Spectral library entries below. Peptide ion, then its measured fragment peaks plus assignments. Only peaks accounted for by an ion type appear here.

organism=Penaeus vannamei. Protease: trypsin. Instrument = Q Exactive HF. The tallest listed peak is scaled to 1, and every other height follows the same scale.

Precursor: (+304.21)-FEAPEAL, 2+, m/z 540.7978
102.055;0.08 (imm E) | 132.102;0.50 (y1) | 203.139;0.31 (y2) | 298.140;0.26 (internal-EAP) | 424.283;0.07 (a1)
429.235;0.12 (y4) | 452.276;0.33 (b1) | 553.326;0.11 (a2) | 581.322;0.64 (b2) | 624.363;0.10 (a3)
652.358;1.00 (b3) | 850.462;0.07 (a5) | 878.457;0.32 (b5)
Confidence: fairly high

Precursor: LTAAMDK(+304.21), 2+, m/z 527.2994
104.053;0.12 (imm M) | 187.144;0.29 (a2) | 197.128;0.45 (b2-H2O) | 215.139;0.16 (b2) | 244.128;0.14 (internal-TAA)
268.165;0.42 (b3-H2O) | 286.173;0.10 (b3) | 451.315;1.00 (y1) | 566.344;0.41 (y2) | 697.386;0.27 (y3)
768.415;0.19 (y4) | 839.463;0.18 (y5)
Confidence: high

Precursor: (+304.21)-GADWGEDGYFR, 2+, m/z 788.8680
112.087;0.12 (imm R-NH3) | 136.075;0.60 (imm Y) | 158.093;0.13 (y1-NH3) | 159.091;0.14 (imm W) | 175.119;0.74 (y1)
305.160;0.20 (y2-NH3) | 405.271;0.11 (a2) | 542.271;1.00 (y4) | 657.298;0.15 (y5) | 843.363;0.09 (y7)
1029.441;0.57 (y8) | 1035.459;0.14 (b7) | 1092.480;0.10 (b8)
Confidence: high

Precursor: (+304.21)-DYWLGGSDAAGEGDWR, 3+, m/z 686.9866
102.055;0.13 (imm E) | 136.076;0.37 (imm Y) | 159.091;0.62 (imm W) | 175.119;0.39 (y1) | 305.208;0.28 (cleaved tag)
361.197;1.00 (y2) | 420.233;0.47 (b1) | 533.244;0.14 (y4) | 555.304;0.10 (a2) | 583.294;0.55 (b2)
719.310;0.43 (y6) | 741.378;0.23 (a3) | 769.375;0.57 (b3) | 790.345;0.28 (y7) | 861.378;0.15 (y8)
882.458;0.22 (b4) | 939.479;0.12 (b5) | 1177.477;0.22 (y12)
Confidence: high

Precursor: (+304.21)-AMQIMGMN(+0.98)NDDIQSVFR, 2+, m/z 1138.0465
175.119;0.38 (y1) | 305.159;0.08 (y2-NH3) | 322.185;0.08 (y2) | 348.253;0.09 (a1) | 376.247;1.00 (b1)
479.293;0.12 (a2) | 507.288;0.39 (b2) | 607.353;0.11 (a3) | 635.346;0.68 (b3) | 720.442;0.08 (a4)
748.431;0.29 (b4) | 749.430;0.61 (y6) | 864.457;0.29 (y7) | 879.474;0.18 (b5) | 936.494;0.12 (b6)
1067.534;0.08 (b7) | 1093.527;0.57 (y9) | 1182.556;0.08 (b8) | 1208.554;0.20 (y10) | 1396.612;0.15 (y12)
1527.667;0.17 (y13) | 1640.737;0.09 (y14)
Confidence: high